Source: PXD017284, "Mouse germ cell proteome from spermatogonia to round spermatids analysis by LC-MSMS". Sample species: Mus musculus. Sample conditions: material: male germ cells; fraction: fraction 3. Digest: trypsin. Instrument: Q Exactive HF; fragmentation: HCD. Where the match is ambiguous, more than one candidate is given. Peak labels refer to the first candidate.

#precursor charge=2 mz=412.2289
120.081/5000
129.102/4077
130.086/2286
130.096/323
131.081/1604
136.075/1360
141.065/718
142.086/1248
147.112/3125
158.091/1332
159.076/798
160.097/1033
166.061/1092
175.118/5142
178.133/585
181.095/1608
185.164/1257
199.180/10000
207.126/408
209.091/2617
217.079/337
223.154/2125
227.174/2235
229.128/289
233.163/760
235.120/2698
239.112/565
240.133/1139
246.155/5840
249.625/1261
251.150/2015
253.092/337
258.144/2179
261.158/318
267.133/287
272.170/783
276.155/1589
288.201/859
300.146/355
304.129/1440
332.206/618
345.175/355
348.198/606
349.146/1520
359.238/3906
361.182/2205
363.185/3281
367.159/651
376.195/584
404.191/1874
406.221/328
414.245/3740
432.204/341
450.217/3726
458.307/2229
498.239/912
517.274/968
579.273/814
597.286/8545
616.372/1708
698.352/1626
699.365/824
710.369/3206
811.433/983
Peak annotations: y1 = 147.112, y2 = 276.155, y3 = 363.185, y4 = 450.217, y5 = 597.286, y6 = 710.369, b2 = 227.174, y1-H2O = 129.102, y1-NH3 = 130.086, y2-H2O = 258.144, y3-H2O = 345.175, y4-H2O = 432.204, y5-H2O = 579.273, a2 = 199.180, imm(F) = 120.081
Proposed sequence: LLFSSEK
How sure: very high, 99%
Next best: n/a
Chemical formula: C38H62N8O12 | Bond coverage: 6 of 6 | Protein: Ubiquitin carboxyl-terminal hydrolase MINDY-3 (Mindy3, Q9CV28) | Observed mass: 822.443 Da | Residues the ladder does not order: none